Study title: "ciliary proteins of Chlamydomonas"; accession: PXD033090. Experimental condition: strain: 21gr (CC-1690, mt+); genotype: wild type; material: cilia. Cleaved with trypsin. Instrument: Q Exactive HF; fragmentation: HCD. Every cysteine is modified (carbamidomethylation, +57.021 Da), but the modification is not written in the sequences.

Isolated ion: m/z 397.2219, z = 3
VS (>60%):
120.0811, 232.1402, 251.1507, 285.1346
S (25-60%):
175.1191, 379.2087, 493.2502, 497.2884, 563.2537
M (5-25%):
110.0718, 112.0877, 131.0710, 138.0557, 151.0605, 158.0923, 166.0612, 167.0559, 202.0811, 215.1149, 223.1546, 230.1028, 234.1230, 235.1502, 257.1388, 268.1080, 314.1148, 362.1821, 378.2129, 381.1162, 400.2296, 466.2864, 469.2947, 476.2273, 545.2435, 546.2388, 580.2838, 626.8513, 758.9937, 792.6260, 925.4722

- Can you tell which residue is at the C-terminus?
  R, arginine.

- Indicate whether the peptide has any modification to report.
  No, there is none to report.

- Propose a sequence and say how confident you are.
  * FHIVLSNFGR - very strong

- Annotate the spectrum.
  H immonium 110.0718
R-NH3 immonium 112.0877
F immonium 120.0811
y1-NH3 158.0923
y1 175.1191
int SN 202.0811
y2-NH3 215.1149
int HI-CO 223.1546
y2 232.1402
int HI 251.1507
a2 257.1388
b2 285.1346
y3-NH3 362.1821
y3 379.2087
a4 469.2947
y4-NH3 476.2273
y4 493.2502
b4 497.2884
y5-NH3 563.2537
y5 580.2838